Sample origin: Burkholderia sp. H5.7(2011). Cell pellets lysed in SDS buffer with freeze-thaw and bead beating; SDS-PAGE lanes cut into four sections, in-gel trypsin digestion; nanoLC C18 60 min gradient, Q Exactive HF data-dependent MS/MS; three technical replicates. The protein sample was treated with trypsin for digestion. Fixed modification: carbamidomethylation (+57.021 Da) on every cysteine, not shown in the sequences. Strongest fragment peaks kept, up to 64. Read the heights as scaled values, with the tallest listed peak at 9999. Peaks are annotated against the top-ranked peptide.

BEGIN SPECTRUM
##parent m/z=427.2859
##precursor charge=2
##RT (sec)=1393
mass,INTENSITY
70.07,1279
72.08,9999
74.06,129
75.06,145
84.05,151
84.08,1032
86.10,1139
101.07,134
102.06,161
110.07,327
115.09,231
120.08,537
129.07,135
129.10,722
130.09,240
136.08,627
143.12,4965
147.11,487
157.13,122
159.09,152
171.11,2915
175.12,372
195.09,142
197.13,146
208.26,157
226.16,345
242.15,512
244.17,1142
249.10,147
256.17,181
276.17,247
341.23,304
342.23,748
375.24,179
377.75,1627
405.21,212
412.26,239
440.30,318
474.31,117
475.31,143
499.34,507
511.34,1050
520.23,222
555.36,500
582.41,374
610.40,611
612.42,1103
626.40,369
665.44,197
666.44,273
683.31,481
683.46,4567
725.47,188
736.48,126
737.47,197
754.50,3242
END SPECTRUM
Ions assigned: {"70.07": "imm. P", "72.08": "imm. V", "84.08": "imm. K-NH3", "86.10": "imm. L/I", "129.10": "y1-H2O", "130.09": "y1-NH3", "143.12": "a2", "147.11": "y1", "171.11": "b2", "197.13": "internal VP", "226.16": "y2-H2O", "242.15": "b3", "244.17": "y2", "256.17": "b5²⁺", "341.23": "internal ALR", "342.23": "y6²⁺", "377.75": "y7²⁺", "440.30": "internal ALRV", "499.34": "y4", "511.34": "b5", "582.41": "a6", "610.40": "b6", "612.42": "y5", "666.44": "y6-NH3", "683.46": "y6", "737.47": "y7-NH3", "754.50": "y7"}
Suggested sequence: VAALRVPK (prob. 99%)
Mods: none; Formula: C39H72N12O9; Calculated monoisotopic mass: 852.5545 Da; Precursor mass error: +3.2 ppm; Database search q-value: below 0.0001; Precursor neutral mass: 852.557 Da; Order not shown by the fragments: none